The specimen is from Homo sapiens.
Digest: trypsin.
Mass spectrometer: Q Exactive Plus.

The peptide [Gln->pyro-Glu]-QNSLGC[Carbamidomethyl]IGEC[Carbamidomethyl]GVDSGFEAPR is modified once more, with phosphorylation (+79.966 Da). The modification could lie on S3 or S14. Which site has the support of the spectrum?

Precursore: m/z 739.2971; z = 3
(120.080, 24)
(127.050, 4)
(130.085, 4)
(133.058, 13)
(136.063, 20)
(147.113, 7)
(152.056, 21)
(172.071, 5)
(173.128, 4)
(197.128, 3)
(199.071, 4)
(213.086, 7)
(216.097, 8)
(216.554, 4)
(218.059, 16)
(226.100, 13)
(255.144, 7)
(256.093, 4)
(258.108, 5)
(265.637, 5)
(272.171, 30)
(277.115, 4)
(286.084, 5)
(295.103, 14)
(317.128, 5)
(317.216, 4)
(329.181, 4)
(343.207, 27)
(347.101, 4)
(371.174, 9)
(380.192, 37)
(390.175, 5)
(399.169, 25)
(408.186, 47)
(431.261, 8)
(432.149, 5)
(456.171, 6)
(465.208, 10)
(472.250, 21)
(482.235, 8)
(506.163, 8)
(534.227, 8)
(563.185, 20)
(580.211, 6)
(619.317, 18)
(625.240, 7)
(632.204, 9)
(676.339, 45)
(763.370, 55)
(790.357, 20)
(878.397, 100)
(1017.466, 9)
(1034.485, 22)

[Gln->pyro-Glu]-QNS[Phospho]LGC[Carbamidomethyl]IGEC[Carbamidomethyl]GVDSGFEAPR, with S3 as the site. With the modification on S3 there is a fit to y7 at 763.370, y8 at 878.397 and y10 at 1034.485; with it on S14 there is not.

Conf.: 0.99
Assignments: 120.080: immonium F, 218.059: int(GC[Carbamidomethyl]), 255.144: y2-NH3, 272.171: y2, 277.115: int(FE), 295.103: b3-H3PO4, 317.128: int(C[Carbamidomethyl]GV), 343.207: y3, 347.101: int(GEC[Carbamidomethyl]), 408.186: b4-H3PO4, 465.208: b5-H3PO4, 472.250: y4, 506.163: b4, 563.185: b5, 619.317: y5, 625.240: b6-H3PO4, 676.339: y6, 763.370: y7, 878.397: y8, 1017.466: y10-NH3, 1034.485: y10